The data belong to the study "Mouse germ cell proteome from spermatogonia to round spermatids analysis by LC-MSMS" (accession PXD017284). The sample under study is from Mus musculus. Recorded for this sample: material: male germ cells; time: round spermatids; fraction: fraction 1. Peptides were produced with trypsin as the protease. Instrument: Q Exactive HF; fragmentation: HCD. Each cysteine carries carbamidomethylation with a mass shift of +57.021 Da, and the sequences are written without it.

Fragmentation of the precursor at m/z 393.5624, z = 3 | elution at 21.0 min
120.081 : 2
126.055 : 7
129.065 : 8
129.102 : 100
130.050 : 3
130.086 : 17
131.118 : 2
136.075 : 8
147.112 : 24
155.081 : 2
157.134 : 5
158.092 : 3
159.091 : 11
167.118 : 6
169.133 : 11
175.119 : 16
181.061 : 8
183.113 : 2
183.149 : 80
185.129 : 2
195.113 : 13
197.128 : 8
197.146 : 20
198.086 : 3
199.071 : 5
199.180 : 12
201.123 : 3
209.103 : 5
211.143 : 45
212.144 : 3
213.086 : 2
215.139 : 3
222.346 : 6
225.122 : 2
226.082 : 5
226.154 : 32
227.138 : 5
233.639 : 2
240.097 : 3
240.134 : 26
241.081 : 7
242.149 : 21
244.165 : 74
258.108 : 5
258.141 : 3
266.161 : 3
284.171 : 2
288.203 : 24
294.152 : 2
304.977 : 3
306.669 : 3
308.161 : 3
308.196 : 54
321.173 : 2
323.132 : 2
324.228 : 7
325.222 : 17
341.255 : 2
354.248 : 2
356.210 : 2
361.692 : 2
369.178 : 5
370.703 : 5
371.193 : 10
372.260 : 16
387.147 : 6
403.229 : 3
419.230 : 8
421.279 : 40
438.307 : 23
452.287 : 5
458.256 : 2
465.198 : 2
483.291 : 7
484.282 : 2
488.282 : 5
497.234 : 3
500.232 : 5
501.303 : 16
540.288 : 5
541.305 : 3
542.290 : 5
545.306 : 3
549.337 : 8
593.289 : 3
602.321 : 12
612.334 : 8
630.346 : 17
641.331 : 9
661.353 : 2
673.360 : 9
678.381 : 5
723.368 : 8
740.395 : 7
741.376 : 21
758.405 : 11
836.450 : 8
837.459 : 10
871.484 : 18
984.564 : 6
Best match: PPIIQEEKPK
Assignment confidence: secure, 99%
Modifications: none
Chemical formula: C54H91N13O16
Error: -4.5 ppm
Share of listed intensity explained: 52%
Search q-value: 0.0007
Source protein: Protein disulfide-isomerase A3 (Pdia3, P27773)
Neutral mass: 1177.665 Da
Specificity: one end was not made by the enzyme
Residues whose order the peaks leave open: none
Identified fragments: y1-H2O+ = 129.102 | y1-NH3+ = 130.086 | y1+ = 147.112 | a2+ = 167.118 | b2+ = 195.113 | y2-H2O+ = 226.154 | y2-NH3+ = 227.138 | y4-H2O++ = 242.149 | y2+ = 244.165 | y5-H2O++ = 306.669 | b3+ = 308.196 | int(PII) = 324.228 | y3-H2O+ = 354.248 | y6-H2O++ = 370.703 | y6-NH3++ = 371.193 | y3+ = 372.260 | int(QEE) = 387.147 | b4+ = 421.279 | int(PIIQ) = 452.287 | y4-H2O+ = 483.291 | y4-NH3+ = 484.282 | int(IQEE) = 500.232 | y4+ = 501.303 | b5+ = 549.337 | y5-H2O+ = 612.334 | y5+ = 630.346 | b6-NH3+ = 661.353 | b6+ = 678.381 | y6-H2O+ = 740.395 | y6-NH3+ = 741.376 | y6+ = 758.405 | y7+ = 871.484 | y8+ = 984.564